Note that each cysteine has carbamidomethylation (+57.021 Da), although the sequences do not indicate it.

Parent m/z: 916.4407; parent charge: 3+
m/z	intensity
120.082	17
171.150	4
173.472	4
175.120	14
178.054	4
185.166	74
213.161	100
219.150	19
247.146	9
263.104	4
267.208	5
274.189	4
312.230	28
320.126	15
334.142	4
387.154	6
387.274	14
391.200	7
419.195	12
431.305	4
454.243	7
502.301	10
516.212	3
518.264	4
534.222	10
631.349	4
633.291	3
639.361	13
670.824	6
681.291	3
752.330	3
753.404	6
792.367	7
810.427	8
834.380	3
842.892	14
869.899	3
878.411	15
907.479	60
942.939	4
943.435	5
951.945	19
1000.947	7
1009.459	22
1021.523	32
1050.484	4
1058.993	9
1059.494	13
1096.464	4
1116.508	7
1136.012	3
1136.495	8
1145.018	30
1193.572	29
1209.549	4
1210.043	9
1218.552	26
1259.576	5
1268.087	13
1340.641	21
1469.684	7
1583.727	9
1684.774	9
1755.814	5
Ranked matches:
1. LVVFGDVDFATNEFGDNPGNHDLVR (very strong)
Modified residues: none | Calculated mass: 2746.2987 Da | Mass error: +0.6 ppm | Explained intensity: 93% | Bond coverage: 22 of 24 | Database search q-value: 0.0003 | Observed mass: 2746.300 Da
Marked peaks: imm(F) = 120.082; y(1) = 175.120; a(2) = 185.166; b(2) = 213.161; int VF-CO = 219.150; int VF = 247.146; int DF = 263.104; y(2) = 274.189; b(3) = 312.230; int FGD = 320.126; int DFA = 334.142; int GDVD = 387.154; y(3) = 387.274; int VFGD = 419.195; y(8)²⁺ = 454.243; y(4) = 502.301; b(6) = 631.349; y(5) = 639.361; y(12)²⁺ = 670.824; y(6) = 753.404; y(14)²⁺ = 792.367; y(7) = 810.427; y(15)-NH3²⁺ = 834.380; y(15)²⁺ = 842.892; y(16)-NH3²⁺ = 869.899; y(16)²⁺ = 878.411; y(8) = 907.479; y(17)-H2O²⁺ = 942.939; y(17)-NH3²⁺ = 943.435; y(17)²⁺ = 951.945; y(18)-NH3²⁺ = 1000.947; y(18)²⁺ = 1009.459; y(9) = 1021.523; y(19)-NH3²⁺ = 1050.484; y(19)²⁺ = 1058.993; y(19)²⁺ iso1 = 1059.494; y(20)²⁺ = 1116.508; y(21)-H2O²⁺ = 1136.012; y(21)-NH3²⁺ = 1136.495; y(21)²⁺ = 1145.018; y(11) = 1193.572; y(22)-H2O²⁺ = 1209.549; y(22)-NH3²⁺ = 1210.043; y(22)²⁺ = 1218.552; y(23)-NH3²⁺ = 1259.576; y(23)²⁺ = 1268.087; y(12) = 1340.641; y(13) = 1469.684; y(14) = 1583.727; y(15) = 1684.774; y(16) = 1755.814

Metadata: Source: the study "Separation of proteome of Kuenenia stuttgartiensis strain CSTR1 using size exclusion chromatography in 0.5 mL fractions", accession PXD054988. The biological material was derived from Candidatus Kuenenia stuttgartensis. Cell extract of the anammox bacterium Kuenenia stuttgartiensis strain CSTR1 was separated by size exclusion chromatography into 0.5 mL fractions. Each fraction and the crude extract were analysed by shotgun proteomics to map protein elution profiles. Sample details: run type: fraction series; strain: CSTR1; material: cell extract; extract: size exclusion fraction F3 (0.5 mL); fraction: F3. Proteolytic enzyme: trypsin. MS2 spectra: HCD, acquired on Orbitrap Fusion.